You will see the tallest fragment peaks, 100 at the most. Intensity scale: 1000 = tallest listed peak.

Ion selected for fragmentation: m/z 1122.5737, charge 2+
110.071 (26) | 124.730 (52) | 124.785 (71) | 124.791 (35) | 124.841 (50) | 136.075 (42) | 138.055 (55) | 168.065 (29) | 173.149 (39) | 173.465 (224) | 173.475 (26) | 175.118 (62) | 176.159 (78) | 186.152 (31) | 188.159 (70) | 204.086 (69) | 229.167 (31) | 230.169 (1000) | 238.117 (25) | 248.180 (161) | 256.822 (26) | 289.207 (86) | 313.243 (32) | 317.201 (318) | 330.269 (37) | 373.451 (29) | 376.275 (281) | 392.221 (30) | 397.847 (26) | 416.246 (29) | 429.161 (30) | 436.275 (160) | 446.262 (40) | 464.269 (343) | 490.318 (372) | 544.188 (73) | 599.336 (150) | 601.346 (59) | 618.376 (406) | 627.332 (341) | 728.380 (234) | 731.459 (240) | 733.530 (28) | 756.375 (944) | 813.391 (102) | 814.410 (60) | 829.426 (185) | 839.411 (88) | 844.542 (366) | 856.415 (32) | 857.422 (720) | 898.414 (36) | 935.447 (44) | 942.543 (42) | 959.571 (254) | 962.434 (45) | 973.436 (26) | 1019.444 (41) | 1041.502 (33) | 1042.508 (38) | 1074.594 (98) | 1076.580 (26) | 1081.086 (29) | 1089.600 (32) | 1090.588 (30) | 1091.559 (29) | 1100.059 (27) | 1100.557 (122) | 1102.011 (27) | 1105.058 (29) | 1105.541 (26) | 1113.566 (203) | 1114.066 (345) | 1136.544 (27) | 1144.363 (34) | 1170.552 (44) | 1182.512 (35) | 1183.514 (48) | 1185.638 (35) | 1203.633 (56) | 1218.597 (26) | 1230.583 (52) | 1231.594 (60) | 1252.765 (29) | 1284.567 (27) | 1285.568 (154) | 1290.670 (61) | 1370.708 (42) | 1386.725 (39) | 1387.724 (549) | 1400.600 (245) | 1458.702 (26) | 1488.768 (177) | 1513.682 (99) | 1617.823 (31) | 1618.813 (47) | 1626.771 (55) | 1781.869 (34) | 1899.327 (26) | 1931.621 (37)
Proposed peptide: [+229.1629]-SFYETPSEDDLLQNK[+229.1629]
Confidence in the match: 0.99
Source protein: Sugar phosphate phosphatase (CTHT_0068600, G0SH40)
Location: 308-322
Protein's organism: Chaetomium thermophilum
Neutral mass: 2243.133 Da
Residues the ladder does not order: none
Peak labels:
* 230.169 = cleaved tag
* 756.375 = b4
* 857.422 = b5
* 1387.724 = y10
* 618.376 = y3
* 490.318 = y2
* 844.542 = y5
* 1114.066 = parent-NH3++
* 464.269 = b2
* 627.332 = b3
* 317.201 = b1
* 376.275 = y1
* 959.571 = y6
* 1400.600 = b10
* 731.459 = y4
* 728.380 = a4
* 1113.566 = parent-H2O++
* 829.426 = a5
* 1488.768 = y11
* 436.275 = a2
* 1285.568 = b9
* 599.336 = a3
* 1513.682 = b11
* 1074.594 = y7
* 839.411 = b5-H2O
* 289.207 = a1
* 544.188 = internal-PSEDD
* 1290.670 = y9
* 601.346 = y3-NH3
* 1203.633 = y8
* 1626.771 = b12
* 1618.813 = y12 iso1
* 1170.552 = b8
* 136.075 = Imm-Y
* 1370.708 = y10-NH3
* 942.543 = y6-NH3
* 446.262 = b2-H2O
* 1042.508 = b7 iso1
* 1185.638 = y8-H2O
* 1041.502 = b7
* 1617.823 = y12
* 429.161 = internal-PSED

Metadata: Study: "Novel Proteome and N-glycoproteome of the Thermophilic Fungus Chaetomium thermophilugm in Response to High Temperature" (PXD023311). Taxonomy: Thermochaetoides thermophila. The proteins were cleaved with trypsin. These are HCD spectra acquired on Q Exactive Plus.